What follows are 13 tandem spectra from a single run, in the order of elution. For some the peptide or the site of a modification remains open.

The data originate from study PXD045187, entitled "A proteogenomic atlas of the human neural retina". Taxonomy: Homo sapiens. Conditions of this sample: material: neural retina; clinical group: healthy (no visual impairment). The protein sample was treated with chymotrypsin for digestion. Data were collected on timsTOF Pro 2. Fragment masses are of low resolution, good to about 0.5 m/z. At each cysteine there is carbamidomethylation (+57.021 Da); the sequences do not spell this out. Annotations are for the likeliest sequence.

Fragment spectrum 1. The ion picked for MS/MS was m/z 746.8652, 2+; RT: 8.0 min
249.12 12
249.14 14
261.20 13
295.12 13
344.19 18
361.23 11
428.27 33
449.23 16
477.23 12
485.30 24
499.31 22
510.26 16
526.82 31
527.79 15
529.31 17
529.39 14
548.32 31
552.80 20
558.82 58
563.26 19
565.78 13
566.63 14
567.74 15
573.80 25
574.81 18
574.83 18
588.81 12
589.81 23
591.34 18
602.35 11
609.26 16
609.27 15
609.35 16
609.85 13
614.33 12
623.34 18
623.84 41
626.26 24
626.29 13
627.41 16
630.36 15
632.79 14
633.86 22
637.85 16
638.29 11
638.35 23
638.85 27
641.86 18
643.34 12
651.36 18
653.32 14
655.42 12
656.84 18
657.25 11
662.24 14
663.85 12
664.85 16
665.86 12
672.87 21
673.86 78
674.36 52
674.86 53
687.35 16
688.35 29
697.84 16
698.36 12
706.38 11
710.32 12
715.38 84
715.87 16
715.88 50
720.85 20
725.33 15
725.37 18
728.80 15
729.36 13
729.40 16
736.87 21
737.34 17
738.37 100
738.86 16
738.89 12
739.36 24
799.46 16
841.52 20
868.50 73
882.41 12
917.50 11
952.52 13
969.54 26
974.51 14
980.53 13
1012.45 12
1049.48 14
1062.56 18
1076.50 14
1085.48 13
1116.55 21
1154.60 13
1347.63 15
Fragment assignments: none made
Call: not identified
Neutral mass: 1491.716 Da

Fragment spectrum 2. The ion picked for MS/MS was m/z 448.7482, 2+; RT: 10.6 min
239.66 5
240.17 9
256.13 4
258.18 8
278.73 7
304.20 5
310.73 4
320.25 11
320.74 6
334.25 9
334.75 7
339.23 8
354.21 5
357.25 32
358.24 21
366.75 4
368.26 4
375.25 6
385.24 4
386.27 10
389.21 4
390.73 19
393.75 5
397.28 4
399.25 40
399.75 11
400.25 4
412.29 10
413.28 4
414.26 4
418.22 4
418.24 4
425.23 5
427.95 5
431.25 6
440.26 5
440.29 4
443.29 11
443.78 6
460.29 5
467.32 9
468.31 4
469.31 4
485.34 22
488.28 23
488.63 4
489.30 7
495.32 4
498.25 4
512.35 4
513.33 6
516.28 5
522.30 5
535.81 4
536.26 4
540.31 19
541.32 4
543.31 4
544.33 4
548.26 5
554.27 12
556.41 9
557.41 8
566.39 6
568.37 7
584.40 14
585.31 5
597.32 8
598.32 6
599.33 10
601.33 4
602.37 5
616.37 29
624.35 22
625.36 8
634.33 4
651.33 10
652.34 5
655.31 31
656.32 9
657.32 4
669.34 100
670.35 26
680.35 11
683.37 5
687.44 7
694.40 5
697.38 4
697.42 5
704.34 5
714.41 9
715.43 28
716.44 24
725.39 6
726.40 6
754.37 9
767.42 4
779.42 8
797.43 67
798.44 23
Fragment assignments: 412.29: y3 +VMY; 540.31: y4 +K; 669.34: y5 +E; 797.43: y6 +K; 399.25: y6 2+; 357.25: b3 +VKE; 485.34: b4 +K; 584.40: b5 +V; 715.43: b6 +M; 651.33: y5-H2O; 779.42: y6-H2O; 339.23: b3-H2O; 467.32: b4-H2O; 566.39: b5-H2O; 697.42: b6-H2O; 556.41: a5; 413.28: y3 isotope; 541.32: y4 isotope; 585.31: b5 isotope; 670.35: y5 isotope; 798.44: y6 isotope
Call: VKEKVMY (0.95)
Elemental formula: C41H69N9O11S
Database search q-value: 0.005
Protein match: Tubulin-specific chaperone A (TBCA, O75347)
Protein's organism: Homo sapiens
Neutral mass: 895.482 Da

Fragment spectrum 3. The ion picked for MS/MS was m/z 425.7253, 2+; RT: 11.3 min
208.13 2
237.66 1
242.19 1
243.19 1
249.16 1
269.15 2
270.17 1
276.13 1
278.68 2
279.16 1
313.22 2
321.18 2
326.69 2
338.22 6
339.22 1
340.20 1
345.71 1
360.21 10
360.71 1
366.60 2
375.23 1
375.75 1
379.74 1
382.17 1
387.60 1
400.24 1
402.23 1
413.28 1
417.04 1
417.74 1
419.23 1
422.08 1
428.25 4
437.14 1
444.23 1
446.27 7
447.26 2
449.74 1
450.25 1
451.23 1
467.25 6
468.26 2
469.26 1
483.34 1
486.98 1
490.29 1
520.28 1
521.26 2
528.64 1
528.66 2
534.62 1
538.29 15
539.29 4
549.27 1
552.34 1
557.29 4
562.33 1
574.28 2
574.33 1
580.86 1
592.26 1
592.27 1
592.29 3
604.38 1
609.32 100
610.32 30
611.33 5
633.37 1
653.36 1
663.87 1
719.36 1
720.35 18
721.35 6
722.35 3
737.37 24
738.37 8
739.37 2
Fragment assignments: 338.22: y2 +RY; 467.25: y3 +E; 538.29: y4 +A; 609.32: y5 +A; 737.37: y6 +Q; 313.22: b3 +LQA; 521.26: y4-NH3; 592.29: y5-NH3; 720.35: y6-NH3; 360.21: y6-H2O 2+; 468.26: y3 isotope; 539.29: y4 isotope; 610.32: y5 isotope; 721.35: y6-NH3 isotope; 738.37: y6 isotope
Call: LQAAERY (0.95)
Elemental formula: C37H59N11O12
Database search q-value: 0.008
Protein match: Transgelin-2 (TAGLN2, P37802)
Protein's organism: Homo sapiens
Neutral mass: 849.436 Da

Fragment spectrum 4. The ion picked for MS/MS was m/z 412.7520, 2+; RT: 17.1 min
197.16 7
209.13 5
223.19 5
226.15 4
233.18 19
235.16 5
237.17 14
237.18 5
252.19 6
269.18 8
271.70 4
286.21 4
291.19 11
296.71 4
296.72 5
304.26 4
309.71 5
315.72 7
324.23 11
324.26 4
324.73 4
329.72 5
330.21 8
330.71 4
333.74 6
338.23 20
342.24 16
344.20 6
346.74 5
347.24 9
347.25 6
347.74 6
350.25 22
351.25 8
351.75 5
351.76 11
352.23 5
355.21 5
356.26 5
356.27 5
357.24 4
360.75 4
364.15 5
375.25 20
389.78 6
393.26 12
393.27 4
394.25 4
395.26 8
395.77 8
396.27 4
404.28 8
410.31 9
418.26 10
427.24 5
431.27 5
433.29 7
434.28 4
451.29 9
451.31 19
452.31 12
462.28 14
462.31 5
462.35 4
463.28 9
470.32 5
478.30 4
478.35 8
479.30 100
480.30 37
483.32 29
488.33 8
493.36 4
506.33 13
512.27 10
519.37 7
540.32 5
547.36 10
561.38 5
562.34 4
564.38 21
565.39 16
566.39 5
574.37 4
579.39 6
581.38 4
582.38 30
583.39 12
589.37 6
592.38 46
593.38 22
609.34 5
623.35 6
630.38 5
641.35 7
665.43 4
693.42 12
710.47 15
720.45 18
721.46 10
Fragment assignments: 233.18: y2 +TL; 483.32: y4 +HI; 582.38: y5 +V; 710.47: y6 +K; 342.24: b3 +NKV; 479.30: b4 +H; 592.38: b5 +I; 693.42: b6 +T; 226.15: b2-NH3; 324.23: b3-H2O; 462.28: b4-NH3; 574.37: b5-H2O; 451.31: a4; 564.38: y5-H2O or a5; 480.30: b4 isotope; 583.39: y5 isotope; 593.38: b5 isotope
Call: NKVHITL (0.95)
Elemental formula: C37H65N11O10
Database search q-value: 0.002
Protein match: Pterin-4-alpha-carbinolamine dehydratase (PCBD1, P61457)
Protein's organism: Homo sapiens
Neutral mass: 823.489 Da

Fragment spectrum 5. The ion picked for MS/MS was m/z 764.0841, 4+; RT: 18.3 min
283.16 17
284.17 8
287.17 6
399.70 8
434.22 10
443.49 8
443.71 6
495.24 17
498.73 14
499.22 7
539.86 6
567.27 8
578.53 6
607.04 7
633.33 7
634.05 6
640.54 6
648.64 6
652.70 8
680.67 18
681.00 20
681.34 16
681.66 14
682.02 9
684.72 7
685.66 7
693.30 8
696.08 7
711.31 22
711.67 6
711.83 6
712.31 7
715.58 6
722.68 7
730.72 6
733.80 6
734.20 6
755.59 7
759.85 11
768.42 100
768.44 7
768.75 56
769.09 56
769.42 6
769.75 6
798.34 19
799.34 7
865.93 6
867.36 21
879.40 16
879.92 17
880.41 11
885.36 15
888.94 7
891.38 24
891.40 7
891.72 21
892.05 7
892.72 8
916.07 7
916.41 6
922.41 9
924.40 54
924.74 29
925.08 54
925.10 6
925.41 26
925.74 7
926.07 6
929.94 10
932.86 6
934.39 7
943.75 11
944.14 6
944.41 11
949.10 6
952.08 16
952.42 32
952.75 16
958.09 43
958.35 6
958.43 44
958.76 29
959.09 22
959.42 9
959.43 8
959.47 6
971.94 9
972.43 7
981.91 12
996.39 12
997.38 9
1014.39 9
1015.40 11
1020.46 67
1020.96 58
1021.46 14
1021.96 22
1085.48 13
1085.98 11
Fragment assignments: 283.16: y2 +TY; 922.41: y15 2+; 971.94: y16 2+ +V; 1020.46: y17 2+ +P; 681.00: y17 3+; 495.24: b4; 711.31: b6 +TD; 798.34: b7 +S; 399.70: b7 2+; 885.36: b8 +S; 443.49: b8 2+; 1014.39: b9 +E; 924.40: b24 3+; 958.43: b25 3+ +T; 693.30: b6-H2O; 867.36: b8-H2O; 996.39: b9-H2O; 768.42: b14-H2O 2+; 1085.48: y18 2+ or y9-NH3; 759.85: prec-H2O 4+; 799.34: b7 isotope; 997.38: b9-H2O isotope
Call: HVEETDSSEPVVEDERLHHDTDDVTY (0.90)
Elemental formula: C127H189N35O53
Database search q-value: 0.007
Protein match: Isoform 11 of Aspartyl/asparaginyl beta-hydroxylase (ASPH, Q12797-11)
Protein's organism: Homo sapiens
Neutral mass: 3052.307 Da

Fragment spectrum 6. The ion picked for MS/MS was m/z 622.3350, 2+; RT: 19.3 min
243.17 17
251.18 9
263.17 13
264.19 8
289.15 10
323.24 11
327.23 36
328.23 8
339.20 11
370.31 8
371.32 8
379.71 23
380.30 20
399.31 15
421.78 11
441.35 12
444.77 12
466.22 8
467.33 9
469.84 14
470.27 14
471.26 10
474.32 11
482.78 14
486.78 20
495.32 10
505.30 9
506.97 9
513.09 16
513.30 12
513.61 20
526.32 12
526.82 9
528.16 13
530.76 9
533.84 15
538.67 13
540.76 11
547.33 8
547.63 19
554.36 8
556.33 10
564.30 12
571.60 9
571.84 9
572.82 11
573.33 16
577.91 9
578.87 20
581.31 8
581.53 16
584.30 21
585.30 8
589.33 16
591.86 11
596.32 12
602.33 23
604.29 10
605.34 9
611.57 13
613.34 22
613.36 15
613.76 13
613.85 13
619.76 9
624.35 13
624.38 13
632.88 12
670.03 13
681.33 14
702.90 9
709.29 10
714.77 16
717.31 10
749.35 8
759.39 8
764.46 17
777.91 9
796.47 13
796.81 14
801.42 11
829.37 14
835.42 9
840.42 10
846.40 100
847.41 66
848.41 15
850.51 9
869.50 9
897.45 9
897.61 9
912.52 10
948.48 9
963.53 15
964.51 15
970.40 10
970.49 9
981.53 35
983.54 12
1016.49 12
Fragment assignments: 263.17: y2 +PF; 505.30: y4 +KN; 749.35: y6 +ED; 846.40: y7 +P; 1016.49: y9 +GI; 495.32: b5; 624.35: b6 +E; 981.53: b9 +DKN; 380.30: b4-H2O; 850.51: b8-NH3; 963.53: b9-H2O; 964.51: b9-NH3; 370.31: a4; 613.34: prec-H2O 2+; 847.41: y7 isotope
Call: VKGIPEDKNPF (0.95)
Elemental formula: C57H90N14O17
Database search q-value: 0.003
Neutral mass: 1242.655 Da

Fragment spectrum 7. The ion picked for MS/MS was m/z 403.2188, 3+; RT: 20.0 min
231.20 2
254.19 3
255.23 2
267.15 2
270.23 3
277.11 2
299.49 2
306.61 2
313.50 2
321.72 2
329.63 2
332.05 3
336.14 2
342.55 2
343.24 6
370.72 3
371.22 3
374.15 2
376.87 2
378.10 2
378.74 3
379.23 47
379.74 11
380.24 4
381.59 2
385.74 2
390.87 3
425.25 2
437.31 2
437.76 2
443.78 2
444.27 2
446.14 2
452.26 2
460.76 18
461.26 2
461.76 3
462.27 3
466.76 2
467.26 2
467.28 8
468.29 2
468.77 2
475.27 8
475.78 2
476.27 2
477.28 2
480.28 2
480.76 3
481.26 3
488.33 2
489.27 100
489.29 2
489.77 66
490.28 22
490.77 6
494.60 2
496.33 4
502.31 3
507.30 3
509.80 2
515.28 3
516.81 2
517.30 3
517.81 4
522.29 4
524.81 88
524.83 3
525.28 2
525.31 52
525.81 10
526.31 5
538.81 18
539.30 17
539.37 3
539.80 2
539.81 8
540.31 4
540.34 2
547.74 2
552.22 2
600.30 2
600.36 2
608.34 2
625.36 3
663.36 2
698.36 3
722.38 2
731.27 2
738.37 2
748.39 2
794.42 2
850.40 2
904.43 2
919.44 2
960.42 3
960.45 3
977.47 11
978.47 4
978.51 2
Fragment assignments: none made
Call: none found
Neutral mass: 1206.635 Da

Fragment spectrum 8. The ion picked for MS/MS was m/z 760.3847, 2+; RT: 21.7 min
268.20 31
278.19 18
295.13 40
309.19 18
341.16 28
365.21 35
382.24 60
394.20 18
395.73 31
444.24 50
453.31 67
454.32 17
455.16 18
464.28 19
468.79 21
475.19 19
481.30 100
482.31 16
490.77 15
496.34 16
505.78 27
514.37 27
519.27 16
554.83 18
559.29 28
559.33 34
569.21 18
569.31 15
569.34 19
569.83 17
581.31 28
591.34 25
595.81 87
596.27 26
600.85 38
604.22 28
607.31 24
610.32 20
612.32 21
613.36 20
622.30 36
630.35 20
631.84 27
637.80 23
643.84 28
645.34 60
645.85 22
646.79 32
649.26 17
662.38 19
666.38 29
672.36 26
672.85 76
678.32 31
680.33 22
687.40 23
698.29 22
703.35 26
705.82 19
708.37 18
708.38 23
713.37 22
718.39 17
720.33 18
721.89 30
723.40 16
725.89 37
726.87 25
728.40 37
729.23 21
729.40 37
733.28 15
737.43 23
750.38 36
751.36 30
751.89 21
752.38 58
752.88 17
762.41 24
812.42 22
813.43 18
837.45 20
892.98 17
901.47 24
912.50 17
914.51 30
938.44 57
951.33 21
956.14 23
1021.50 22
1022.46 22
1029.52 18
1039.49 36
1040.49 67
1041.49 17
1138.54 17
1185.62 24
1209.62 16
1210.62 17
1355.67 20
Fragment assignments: none made
Call: unknown
Neutral mass: 1518.755 Da

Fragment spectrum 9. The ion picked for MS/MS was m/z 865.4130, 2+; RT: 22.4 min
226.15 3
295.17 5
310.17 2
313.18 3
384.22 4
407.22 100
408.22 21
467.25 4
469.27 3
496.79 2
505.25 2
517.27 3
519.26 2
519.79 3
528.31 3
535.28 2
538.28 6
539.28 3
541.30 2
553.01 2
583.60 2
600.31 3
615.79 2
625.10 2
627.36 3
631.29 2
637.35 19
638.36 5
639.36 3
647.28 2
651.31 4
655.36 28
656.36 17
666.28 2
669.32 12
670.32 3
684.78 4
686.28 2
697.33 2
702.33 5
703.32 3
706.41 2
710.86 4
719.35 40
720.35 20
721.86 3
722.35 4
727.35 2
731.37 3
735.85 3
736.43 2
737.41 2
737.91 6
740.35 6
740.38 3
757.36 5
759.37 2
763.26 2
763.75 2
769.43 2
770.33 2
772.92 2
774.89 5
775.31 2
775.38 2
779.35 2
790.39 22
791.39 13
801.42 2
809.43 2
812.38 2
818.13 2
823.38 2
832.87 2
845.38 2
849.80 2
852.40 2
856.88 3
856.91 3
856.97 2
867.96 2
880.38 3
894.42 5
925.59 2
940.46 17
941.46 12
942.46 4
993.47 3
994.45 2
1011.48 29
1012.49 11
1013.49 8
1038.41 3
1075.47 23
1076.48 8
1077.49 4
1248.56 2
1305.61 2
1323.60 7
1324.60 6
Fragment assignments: 310.17: y3 +GAY; 407.22: y4 +P; 535.28: y5 +Q; 719.35: y7 +PS; 790.39: y8 +A; 1075.47: y11 +PGM; 655.36: b7; 809.43: b9 +PG; 940.46: b10 +M; 1011.48: b11 +A; 1323.60: b14 +PSQ; 517.27: y5-H2O; 702.33: y7-NH3; 637.35: b7-H2O; 993.47: b11-H2O; 1305.61: b14-H2O; 627.36: a7; 408.22: y4 isotope; 720.35: y7 isotope; 941.46: b10 isotope; 1012.49: b11 isotope; 1076.48: y11 isotope; 1324.60: b14 isotope
Call: TVAPASQPGMAPSQPGAY (0.90)
Elemental formula: C75H116N20O25S
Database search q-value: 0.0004
Protein match: Protein TFG (TFG, Q92734)
Protein's organism: Homo sapiens
Neutral mass: 1728.811 Da

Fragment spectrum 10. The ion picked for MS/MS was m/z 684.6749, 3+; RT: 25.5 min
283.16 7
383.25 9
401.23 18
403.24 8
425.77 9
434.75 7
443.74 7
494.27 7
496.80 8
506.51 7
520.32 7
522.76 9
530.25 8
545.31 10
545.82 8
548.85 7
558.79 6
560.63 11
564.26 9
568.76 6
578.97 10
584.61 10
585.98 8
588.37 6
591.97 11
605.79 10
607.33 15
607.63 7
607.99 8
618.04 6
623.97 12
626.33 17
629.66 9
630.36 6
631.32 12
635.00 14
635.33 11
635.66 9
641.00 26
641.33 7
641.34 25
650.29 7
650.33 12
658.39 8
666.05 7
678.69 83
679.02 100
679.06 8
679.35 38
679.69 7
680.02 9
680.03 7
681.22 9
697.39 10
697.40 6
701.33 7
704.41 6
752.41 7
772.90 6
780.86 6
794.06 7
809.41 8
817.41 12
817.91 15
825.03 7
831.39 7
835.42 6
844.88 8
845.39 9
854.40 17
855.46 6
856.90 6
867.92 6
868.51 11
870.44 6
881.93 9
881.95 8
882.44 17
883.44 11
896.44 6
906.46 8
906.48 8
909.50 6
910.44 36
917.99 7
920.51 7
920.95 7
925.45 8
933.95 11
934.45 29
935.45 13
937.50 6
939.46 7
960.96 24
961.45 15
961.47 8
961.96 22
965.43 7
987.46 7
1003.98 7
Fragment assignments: 933.95: y17 2+; 854.40: b16 2+; 960.96: b18 2+ +VD; 679.02: prec-H2O 3+
Call: EGQHKALSTCASHVTVVDL (0.70)
Neutral mass: 2051.003 Da

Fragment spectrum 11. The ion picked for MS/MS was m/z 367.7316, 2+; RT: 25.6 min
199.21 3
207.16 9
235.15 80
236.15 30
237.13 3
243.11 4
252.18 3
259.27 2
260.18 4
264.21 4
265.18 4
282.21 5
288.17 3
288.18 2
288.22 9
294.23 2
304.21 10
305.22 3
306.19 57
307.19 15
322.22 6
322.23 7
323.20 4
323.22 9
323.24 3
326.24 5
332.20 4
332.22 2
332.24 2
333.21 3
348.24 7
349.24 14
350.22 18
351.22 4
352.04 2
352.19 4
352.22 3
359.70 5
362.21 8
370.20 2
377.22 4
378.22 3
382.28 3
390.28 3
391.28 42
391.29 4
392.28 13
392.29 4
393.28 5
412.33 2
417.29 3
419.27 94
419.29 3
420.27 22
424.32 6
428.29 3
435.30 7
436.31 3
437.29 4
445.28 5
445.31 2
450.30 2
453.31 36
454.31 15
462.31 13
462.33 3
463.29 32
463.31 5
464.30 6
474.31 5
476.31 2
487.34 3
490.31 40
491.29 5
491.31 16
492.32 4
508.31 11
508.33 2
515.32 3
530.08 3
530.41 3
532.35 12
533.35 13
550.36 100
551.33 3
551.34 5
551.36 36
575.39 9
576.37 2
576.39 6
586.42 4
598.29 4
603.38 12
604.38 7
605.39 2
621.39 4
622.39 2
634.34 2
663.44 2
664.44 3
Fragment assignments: none made
Call: unidentified
Neutral mass: 733.449 Da

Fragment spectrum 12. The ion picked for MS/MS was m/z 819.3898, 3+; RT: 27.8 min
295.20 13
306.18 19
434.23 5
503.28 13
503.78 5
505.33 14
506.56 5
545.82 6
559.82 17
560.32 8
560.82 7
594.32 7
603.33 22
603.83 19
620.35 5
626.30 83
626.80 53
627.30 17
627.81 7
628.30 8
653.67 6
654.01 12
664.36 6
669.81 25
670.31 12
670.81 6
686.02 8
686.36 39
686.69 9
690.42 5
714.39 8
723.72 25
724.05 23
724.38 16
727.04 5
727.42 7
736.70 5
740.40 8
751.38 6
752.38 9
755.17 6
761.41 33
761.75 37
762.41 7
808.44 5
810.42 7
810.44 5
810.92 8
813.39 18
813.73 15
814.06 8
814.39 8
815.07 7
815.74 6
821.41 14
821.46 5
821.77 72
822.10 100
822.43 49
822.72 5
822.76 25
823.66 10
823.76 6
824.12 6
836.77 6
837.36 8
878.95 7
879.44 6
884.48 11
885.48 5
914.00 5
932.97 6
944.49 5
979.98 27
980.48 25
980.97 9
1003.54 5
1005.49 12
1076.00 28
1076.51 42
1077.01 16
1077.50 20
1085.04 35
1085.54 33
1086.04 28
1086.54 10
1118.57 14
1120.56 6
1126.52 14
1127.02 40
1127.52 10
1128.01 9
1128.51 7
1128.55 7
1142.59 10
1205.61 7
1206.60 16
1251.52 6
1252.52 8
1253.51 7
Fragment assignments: 306.18: y2 +TW; 434.23: y4 +GA; 837.36: y7 +KDC; 1251.52: y11; 626.30: y11 2+; 669.81: y12 2+ +S; 1005.49: b10; 503.28: b10 2+; 1118.57: b11 +I; 559.82: b11 2+; 1205.61: b12 +S; 603.33: b12 2+; 1076.51: b21 2+; 1127.02: b22 2+ +T; 813.39: prec-H2O 3+
Call: KVTNGAFTGEISPGM(ox)IKDCGATW (0.85)
Elemental formula: C106H166N28O35S2
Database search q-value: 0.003
Protein match: Triosephosphate isomerase (TPI1, P60174)
Protein's organism: Homo sapiens
Neutral mass: 2455.148 Da

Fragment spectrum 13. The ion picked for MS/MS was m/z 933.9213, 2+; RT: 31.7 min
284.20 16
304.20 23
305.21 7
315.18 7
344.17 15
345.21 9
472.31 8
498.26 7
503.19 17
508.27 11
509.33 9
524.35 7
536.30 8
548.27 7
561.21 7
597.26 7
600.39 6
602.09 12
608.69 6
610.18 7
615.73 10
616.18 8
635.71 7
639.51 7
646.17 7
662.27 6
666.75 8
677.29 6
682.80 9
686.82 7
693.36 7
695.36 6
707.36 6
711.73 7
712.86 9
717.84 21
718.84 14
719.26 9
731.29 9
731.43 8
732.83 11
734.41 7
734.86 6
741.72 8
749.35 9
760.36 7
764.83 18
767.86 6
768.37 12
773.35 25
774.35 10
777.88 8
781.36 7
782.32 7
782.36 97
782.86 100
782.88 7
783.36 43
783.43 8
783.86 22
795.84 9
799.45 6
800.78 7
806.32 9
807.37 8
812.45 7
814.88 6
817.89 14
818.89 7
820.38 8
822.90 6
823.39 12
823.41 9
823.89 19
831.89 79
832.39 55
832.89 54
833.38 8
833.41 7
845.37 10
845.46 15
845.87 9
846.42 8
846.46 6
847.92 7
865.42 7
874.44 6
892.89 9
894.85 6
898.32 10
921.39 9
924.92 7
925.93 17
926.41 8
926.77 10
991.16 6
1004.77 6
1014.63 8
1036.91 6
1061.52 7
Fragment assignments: 304.20: y2 +VW; 548.27: y4 +DE; 677.29: y5 +E; 806.32: y6 +E; 472.31: b5; 600.39: b6 +K; 731.29: b7 +M; 845.46: b8 +N; 1061.52: b10 +SE; 782.36: b14 2+; 831.89: b15 2+ +V; 284.20: b3-H2O
Call: TSLLGKMNSEEEDEVW (0.99)
Elemental formula: C79H123N19O31S
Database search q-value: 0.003
Protein match: Diablo IAP-binding mitochondrial protein (DIABLO, Q9NR28)
Protein's organism: Homo sapiens
Neutral mass: 1865.828 Da